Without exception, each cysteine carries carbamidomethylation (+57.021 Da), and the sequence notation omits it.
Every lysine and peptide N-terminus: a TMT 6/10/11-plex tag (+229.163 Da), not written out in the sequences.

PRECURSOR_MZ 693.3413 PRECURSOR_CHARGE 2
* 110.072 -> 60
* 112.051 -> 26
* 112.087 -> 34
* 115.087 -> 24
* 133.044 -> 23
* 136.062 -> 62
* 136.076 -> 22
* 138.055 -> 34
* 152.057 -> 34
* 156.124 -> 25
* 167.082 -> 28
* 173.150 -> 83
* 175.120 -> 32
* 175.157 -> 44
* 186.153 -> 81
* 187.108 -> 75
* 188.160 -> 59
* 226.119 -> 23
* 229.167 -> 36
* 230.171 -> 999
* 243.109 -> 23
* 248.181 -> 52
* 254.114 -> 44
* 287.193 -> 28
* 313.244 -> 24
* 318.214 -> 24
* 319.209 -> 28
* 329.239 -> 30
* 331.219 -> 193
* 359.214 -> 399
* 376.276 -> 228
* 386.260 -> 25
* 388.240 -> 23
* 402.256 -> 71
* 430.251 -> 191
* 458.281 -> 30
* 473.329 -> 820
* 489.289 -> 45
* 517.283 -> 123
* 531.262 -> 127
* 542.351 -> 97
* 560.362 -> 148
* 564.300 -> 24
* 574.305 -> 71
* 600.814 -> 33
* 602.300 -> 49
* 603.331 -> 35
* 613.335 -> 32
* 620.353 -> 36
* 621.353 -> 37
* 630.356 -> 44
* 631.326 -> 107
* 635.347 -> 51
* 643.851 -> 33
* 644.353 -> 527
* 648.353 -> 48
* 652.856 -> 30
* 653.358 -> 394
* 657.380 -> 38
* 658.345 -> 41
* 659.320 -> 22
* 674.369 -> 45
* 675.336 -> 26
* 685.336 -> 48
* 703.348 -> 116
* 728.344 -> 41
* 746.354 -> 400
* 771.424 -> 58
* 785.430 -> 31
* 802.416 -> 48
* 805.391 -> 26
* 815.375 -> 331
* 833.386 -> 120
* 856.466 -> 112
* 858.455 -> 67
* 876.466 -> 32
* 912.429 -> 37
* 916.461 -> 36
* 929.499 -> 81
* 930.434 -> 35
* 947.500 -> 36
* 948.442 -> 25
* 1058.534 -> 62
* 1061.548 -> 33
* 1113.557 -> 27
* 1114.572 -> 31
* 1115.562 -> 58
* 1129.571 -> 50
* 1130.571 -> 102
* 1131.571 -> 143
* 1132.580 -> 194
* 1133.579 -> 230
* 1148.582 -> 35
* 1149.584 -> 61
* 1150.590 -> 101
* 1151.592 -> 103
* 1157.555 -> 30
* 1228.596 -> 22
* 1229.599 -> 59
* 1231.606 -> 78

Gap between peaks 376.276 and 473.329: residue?
Here the gap is 97.053, a match for proline (P) with its residue mass of 97.053.

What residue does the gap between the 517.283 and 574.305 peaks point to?
The match is glycine (G): gap 57.022, residue mass 57.021.

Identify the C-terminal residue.
K, that is, lysine.

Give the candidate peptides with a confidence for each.
1. EASGGDS[Phospho]PK, very strong

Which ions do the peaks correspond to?
230.171 = tag ion, 473.329 = y2, 644.353 = prec-H3PO4^2, 746.354 = b6, 359.214 = b1, 815.375 = b7-H3PO4, 376.276 = y1, 331.219 = a1, 430.251 = b2, 517.283 = b3, 631.326 = b5, 542.351 = y3-H3PO4, 929.499 = y8-H3PO4, 402.256 = a2, 574.305 = b4, 858.455 = y7-H3PO4, 771.424 = y6-H3PO4, 489.289 = a3, 728.344 = b6-H2O, 657.380 = y4-H3PO4, 912.429 = b8-H3PO4, 603.331 = a5

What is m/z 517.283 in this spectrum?
m/z 517.283 = b3; the first 3 residues (EAS), charge 1+.

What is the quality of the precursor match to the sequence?
Since the calculated m/z is 693.3393, the error works out to +2.8 ppm.